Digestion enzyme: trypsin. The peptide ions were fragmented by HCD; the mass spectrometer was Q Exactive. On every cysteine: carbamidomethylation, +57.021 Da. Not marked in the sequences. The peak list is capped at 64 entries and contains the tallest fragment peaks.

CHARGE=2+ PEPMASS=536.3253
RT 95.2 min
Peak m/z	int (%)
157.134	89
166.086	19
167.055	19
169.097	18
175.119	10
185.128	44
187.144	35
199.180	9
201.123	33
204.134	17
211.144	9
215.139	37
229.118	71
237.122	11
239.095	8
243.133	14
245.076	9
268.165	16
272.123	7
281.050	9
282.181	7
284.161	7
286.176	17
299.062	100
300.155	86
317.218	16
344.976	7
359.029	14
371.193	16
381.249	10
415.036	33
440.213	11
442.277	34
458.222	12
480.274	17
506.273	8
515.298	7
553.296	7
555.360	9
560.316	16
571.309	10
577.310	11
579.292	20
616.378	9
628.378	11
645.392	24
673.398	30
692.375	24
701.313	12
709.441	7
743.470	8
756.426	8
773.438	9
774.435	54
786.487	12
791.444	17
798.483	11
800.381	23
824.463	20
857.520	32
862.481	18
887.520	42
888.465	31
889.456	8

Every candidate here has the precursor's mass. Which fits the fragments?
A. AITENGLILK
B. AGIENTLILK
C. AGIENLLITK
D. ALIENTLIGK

ALIENTLIGK, listed as D. Matched b and y ions per candidate: 4 for A, 1 for B, 1 for C and 6 for D.

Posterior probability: 99%
Peak labels: y2 at 204.134, y3 at 317.218, y6 at 645.392, y7 at 774.435, y8 at 887.520, b2 at 185.128, y7-H2O at 756.426, a2 at 157.134, internal IENT at 458.222